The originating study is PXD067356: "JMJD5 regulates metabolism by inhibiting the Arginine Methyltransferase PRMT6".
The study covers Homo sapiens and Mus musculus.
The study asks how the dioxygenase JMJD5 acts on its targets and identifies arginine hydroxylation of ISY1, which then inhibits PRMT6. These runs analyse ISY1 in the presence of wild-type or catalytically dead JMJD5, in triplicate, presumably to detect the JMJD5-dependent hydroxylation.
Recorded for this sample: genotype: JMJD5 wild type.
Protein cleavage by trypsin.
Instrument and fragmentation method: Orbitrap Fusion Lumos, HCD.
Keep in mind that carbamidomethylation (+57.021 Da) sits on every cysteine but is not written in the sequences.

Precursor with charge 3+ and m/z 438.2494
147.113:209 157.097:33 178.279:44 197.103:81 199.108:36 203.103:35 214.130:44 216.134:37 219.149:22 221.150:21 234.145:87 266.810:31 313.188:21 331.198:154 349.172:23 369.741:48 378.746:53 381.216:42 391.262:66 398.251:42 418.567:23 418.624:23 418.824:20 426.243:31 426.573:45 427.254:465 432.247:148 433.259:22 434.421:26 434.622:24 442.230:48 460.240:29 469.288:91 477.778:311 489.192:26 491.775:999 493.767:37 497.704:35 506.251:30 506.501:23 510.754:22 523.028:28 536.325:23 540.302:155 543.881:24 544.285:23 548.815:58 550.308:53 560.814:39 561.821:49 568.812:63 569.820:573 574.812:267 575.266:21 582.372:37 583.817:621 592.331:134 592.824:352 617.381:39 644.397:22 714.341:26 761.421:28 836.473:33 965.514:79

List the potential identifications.
GRLAALRDEPSK 0.99

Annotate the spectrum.
147.113 y1 | 157.097 y3-H2O++ | 197.103 b2-NH3 | 214.130 b2 | 216.134 y2-H2O | 234.145 y2 | 313.188 y3-H2O | 331.198 y3 | 369.741 b7++ | 398.251 b4 | 427.254 b8++ | 432.247 parent-H2O+++ | 442.230 y4-H2O | 460.240 y4 | 469.288 b5 | 491.775 b9++ | 493.767 y9++ | 540.302 b10++ | 550.308 y10++ | 574.812 b11-H2O++ | 575.266 y5 | 582.372 b6 | 583.817 b11++ | 714.341 y6-NH3 | 836.473 b8-NH3 | 965.514 b9-NH3

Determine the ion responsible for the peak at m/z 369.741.
The ion at m/z 369.741 is b7++, corresponding to the first 7 residues (GRLAALR), charge 2+.